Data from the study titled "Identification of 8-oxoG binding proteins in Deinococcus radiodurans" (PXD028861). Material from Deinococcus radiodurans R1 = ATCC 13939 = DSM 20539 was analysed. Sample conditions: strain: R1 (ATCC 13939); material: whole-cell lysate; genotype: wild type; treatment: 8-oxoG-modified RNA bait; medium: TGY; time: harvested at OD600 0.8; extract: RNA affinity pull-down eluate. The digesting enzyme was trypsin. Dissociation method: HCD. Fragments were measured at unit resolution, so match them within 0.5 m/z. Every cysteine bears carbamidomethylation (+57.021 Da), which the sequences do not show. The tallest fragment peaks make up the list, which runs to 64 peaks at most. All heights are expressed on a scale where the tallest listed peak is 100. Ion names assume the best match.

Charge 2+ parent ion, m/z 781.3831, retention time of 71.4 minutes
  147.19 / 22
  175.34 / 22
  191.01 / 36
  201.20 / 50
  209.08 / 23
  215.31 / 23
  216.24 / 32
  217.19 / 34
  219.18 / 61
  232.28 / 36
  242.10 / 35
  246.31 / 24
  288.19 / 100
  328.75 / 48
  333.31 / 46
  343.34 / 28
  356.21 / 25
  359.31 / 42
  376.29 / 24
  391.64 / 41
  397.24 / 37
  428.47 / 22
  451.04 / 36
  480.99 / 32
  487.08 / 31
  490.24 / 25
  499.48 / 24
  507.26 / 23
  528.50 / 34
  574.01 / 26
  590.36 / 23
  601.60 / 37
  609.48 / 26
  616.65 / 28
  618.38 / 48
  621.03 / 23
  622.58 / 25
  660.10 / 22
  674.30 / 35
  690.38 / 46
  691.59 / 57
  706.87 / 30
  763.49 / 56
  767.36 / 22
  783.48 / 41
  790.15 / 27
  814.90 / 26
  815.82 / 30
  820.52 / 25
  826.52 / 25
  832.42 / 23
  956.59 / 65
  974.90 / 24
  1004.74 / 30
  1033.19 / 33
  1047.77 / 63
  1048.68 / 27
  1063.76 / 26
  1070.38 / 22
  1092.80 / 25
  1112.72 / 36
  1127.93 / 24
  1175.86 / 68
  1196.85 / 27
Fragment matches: 175.34 (y1 +R) | 232.28 (y2 +G) | 333.31 (y3 +T) | 590.36 (y5 +AW) | 691.59 (y6 +T) | 1047.77 (y9 +DIQ) | 1175.86 (y10 +Q) | 217.19 (b2 +SE) | 288.19 (b3 +A) | 215.31 (y2-NH3) | 1048.68 (y9 isotope)
Peptide: SEAVQDIQTAWTGR (99%)
Mods: none
Chemical formula: C66H104N20O24
Theoretical neutral mass: 1560.7532 Da
Precursor error: -1.0 ppm
Matched intensity: 23%
Bond coverage: 9 of 13
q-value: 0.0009
Species: Deinococcus radiodurans
Precursor neutral mass: 1560.752 Da
Residues the ladder does not order: S1-E2, D6-Q8, A10-W11